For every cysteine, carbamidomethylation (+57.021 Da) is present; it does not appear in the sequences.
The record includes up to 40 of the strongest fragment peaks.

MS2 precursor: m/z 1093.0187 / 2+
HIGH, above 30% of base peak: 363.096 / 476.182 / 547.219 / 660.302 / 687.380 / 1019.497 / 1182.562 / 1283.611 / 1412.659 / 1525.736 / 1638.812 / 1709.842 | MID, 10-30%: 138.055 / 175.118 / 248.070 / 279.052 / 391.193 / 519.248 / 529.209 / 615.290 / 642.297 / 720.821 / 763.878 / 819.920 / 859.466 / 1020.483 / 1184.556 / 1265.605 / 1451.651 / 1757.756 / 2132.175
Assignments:
* 175.118 = y1 +R
* 391.193 = y3 +SE
* 687.380 = y6 +PAK
* 859.466 = y8 +AT
* 1019.497 = y9 +C
* 1182.562 = y10 +Y
* 1283.611 = y11 +T
* 642.297 = y11(2+)
* 1412.659 = y12 +E
* 1525.736 = y13 +L
* 1638.812 = y14 +L
* 819.920 = y14(2+)
* 1709.842 = y15 +A
* 248.070 = b2 +SC
* 363.096 = b3 +D
* 476.182 = b4 +L
* 547.219 = b5 +A
* 660.302 = b6 +L
* 1265.605 = y11-H2O
* 529.209 = b5-H2O
Call: SCDLALLETYCATPAKSER
Confidence: 99%
Other possibilities: n/a
Monoisotopic mass: 2184.0191 Da
Error: +1.7 ppm
Share of listed intensity explained: 82%
Cleavages seen: 13 of 18
Protein: Insulin-like growth factor 2 (Igf2, P09535)

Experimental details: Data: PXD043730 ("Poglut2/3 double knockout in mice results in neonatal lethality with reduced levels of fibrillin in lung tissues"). The sample was taken from Mus musculus. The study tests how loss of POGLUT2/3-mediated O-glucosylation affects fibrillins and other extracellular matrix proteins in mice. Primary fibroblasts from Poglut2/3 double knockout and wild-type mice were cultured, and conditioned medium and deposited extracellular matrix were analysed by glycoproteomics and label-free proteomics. The enzyme used for digestion was trypsin. Instrument and fragmentation method: Q Exactive, HCD.